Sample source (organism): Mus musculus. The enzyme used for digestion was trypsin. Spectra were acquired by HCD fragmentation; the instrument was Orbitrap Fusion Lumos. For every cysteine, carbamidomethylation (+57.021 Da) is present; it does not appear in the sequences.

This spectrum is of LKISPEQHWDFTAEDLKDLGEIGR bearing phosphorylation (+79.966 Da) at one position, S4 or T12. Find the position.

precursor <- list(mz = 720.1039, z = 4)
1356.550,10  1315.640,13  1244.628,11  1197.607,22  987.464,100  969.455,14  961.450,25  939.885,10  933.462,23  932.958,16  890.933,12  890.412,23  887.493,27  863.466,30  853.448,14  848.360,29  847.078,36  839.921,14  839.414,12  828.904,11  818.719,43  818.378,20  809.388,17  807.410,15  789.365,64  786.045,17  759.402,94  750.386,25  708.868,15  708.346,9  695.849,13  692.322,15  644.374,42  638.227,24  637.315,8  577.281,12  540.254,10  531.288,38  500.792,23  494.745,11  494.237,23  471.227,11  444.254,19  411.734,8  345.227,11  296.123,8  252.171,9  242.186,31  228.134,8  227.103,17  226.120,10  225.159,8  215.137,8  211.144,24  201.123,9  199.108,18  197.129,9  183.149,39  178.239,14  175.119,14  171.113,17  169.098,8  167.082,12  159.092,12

The modification must be on S4, not on T12, to fit y13^2 at 708.868, y20^3 at 786.045 and y16^2 at 932.958. With the modification at S4, the peptide reads LKIS[Phospho]PEQHWDFTAEDLKDLGEIGR.

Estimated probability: 99%
Annotation:
ion	m/z
immonium W	159.09
y1	175.12
b2-17	225.16
b2	242.19
y3	345.23
y8^2	444.25
y9^2	500.79
y5	531.29
y6	644.37
y13^2	708.87
y7	759.40
y20^3	786.05
y15^2	839.92
y8	887.49
b15-98^2	890.41
y16^2	932.96
y16^2 isotope	933.46